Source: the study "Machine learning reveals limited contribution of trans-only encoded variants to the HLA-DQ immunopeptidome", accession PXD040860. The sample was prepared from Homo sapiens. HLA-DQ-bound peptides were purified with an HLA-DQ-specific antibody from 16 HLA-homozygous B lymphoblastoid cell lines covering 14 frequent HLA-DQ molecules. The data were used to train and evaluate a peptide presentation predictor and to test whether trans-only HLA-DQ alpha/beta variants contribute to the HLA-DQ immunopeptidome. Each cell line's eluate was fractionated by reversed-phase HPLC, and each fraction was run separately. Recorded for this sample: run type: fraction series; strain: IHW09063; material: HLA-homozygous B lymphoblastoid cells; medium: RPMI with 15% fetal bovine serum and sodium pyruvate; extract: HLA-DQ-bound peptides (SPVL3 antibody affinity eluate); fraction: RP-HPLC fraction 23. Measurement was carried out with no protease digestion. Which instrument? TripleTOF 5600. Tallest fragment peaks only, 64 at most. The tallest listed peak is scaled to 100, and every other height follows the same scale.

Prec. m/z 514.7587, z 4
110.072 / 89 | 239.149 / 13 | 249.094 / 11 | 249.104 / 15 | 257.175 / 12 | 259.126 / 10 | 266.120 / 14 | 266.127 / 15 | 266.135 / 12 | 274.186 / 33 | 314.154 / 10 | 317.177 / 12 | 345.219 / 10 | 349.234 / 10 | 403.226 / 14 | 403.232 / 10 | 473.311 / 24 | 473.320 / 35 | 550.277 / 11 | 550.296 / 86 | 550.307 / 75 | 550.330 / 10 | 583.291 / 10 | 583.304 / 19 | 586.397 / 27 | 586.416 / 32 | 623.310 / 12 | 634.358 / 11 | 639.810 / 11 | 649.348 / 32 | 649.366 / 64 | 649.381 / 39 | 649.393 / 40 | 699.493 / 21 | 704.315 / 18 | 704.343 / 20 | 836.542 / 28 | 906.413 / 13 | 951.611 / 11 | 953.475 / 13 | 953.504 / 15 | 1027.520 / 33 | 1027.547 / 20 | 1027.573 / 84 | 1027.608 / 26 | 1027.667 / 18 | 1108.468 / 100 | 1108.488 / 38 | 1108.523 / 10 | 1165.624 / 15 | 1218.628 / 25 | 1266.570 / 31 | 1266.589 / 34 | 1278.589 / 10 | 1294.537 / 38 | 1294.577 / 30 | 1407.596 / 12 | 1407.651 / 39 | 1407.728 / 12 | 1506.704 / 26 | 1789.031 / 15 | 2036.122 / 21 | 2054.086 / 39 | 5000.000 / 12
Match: RPSGANHGESDWLVFEVR - 90%
Mods: none
Molecular formula: C90H134N28O28
Calculated mass: 2054.9922 Da
Precursor error: +6.5 ppm
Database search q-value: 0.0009
Taxon: Homo sapiens
Order not fixed by the main ion series: R1-N6, H7-E9, S10-D11, V17-R18
Peak labels:
| m/z | ion |
|---|---|
| 274.186 | y2 |
| 403.232 | y3 |
| 550.296 | y4 |
| 649.366 | y5 |
| 583.291 | b6 |
| 906.413 | b9 |
| 1108.468 | b11 |
| 1294.537 | b12 |
| 1407.651 | b13 |
| 704.315 | b13²⁺ |
| 1506.704 | b14 |
| 1266.570 | a12 |
| 110.072 | immonium H |
Another precursor seems to contribute: HQPFLHETLDHLIKGRL (4+), giving b2 266.120, y3 345.219, y4 473.320, y5 586.397, y6 699.493, y7 836.542